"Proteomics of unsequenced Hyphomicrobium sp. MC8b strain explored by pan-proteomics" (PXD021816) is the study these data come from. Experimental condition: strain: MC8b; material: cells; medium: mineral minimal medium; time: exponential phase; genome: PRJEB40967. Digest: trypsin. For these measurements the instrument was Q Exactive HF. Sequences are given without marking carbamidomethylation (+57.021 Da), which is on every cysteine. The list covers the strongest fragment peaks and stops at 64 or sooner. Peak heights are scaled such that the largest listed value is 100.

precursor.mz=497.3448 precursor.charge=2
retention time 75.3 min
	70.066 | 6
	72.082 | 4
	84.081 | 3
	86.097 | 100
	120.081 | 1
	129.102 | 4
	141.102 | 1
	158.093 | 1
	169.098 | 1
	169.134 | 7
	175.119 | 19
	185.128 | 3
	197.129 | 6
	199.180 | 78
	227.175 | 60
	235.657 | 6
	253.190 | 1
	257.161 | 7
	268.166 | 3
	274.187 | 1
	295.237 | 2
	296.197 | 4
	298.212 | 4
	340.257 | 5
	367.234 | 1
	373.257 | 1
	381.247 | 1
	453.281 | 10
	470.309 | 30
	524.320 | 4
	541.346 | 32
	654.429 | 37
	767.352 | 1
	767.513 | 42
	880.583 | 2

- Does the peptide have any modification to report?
  No modifications to list.

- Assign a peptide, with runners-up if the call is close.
  LLILAPVVR 0.99

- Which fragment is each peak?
  70.07: immonium P; 72.08: immonium V; 86.10: immonium L/I; 141.10: internal AP-CO; 158.09: y(1)-NH3; 169.10: internal AP; 169.13: internal PV-CO; 175.12: y(1); 185.13: internal LA; 197.13: internal PV; 199.18: a(2); 227.18: b(2); 235.66: y(4)^2+; 257.16: y(2)-NH3; 268.17: internal APV; 274.19: y(2); 296.20: internal PVV; 298.21: internal ILA; 340.26: b(3); 367.23: internal APVV; 373.26: y(3); 381.25: internal LAPV; 453.28: y(4)-NH3; 470.31: y(4); 524.32: y(5)-NH3; 541.35: y(5); 654.43: y(6); 767.51: y(7)

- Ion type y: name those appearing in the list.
  y1, y2, y3, y4, y5, y6 and y7.

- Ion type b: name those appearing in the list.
  b2 and b3.